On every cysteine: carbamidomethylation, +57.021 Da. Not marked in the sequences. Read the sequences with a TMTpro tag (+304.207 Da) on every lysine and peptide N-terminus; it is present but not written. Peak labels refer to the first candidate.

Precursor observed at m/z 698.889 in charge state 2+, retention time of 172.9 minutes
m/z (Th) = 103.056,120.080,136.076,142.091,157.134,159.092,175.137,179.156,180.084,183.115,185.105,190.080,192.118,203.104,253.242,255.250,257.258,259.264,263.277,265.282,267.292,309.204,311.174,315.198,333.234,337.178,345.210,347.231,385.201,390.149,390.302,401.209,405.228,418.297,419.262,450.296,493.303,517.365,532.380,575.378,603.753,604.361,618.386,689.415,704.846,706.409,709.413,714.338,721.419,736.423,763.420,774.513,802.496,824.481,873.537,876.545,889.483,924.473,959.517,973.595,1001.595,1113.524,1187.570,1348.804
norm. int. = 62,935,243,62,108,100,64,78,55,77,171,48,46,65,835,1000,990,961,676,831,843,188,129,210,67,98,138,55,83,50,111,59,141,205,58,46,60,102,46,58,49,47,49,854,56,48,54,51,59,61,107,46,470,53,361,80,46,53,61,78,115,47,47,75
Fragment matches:
F immonium: 120.080
a1: 390.302
b1: 418.297
b2: 517.365
b4: 689.415
b5: 802.496
b6: 873.537
a7: 973.595
b7: 1001.595
ID: IVGDLAQFMV - probable
Modifications: only the fixed ones; Formula: C58[13C]7H106N12[15N]2O17S; Calculated mass: 1395.7757 Da; Cleavages seen: 6 of 9; Observed mass: 1395.763 Da; Specificity: one end was not made by the enzyme; Stretches of unproven order: G3-D4, F8-V10

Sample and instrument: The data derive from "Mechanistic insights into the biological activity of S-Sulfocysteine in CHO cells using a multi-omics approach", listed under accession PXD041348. The analysed material came from Cricetulus griseus. Recorded for this sample: run type: fraction series; strain: CHO-K1 GS; material: cells; extract: tryptic peptides, high pH reversed-phase fraction; fraction: fraction 3. Proteolytic enzyme: trypsin. The experiment used timsTOF Pro as its mass spectrometer.